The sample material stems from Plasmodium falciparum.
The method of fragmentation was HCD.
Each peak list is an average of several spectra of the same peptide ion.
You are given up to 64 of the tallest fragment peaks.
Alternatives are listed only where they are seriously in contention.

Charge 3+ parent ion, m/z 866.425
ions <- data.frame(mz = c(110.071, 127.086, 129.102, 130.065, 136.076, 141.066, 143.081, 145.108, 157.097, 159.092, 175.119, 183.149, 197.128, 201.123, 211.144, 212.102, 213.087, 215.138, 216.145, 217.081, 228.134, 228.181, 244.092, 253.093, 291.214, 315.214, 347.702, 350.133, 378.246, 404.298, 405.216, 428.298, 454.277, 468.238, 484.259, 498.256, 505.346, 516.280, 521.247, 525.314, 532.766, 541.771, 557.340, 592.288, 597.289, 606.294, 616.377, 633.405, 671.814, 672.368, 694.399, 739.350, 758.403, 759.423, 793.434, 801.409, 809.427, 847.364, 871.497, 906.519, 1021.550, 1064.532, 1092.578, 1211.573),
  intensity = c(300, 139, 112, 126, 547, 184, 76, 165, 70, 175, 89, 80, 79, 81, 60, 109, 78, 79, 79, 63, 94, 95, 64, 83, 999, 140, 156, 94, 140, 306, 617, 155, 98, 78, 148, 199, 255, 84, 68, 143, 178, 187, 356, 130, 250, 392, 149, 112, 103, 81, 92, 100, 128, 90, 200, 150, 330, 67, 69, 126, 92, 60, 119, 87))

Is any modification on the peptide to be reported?
Yes, modified as follows: an iTRAQ 4-plex tag on the N-terminus, carbamidomethylation on C15 and an iTRAQ 4-plex tag on K19.

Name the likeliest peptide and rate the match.
(itraq4)-AVLEHDWSEMYADLC(cam)QTLK(itraq4)
Match confidence: very strong
Other candidates: -

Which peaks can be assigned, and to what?
110.071 = H immonium, 136.076 = Y immonium, 145.108 = tag ion, 159.092 = W immonium, 197.128 = internal-TL-18, 215.138 = internal-TL, 216.145 = b1, 217.081 = internal-SE, 253.093 = internal-HD, 291.214 = y1, 315.214 = b2, 347.702 = b5(2+), 350.133 = internal-YAD, 404.298 = y2, 405.216 = b6(2+), 428.298 = b3, 498.256 = b7(2+), 505.346 = y3, 532.766 = b8-18(2+), 541.771 = b8(2+), 557.340 = b4, 597.289 = b9-18(2+), 606.294 = b9(2+), 616.377 = y4-17, 633.405 = y4, 671.814 = b10(2+), 694.399 = b5, 793.434 = y5, 809.427 = b6, 906.519 = y6, 1021.550 = y7, 1064.532 = b8-18, 1092.578 = y8, 1211.573 = b9

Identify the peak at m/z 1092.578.
m/z: 1092.578 | Ion: y8 | Description: the last 8 residues (ADLCQTLK), charge 1+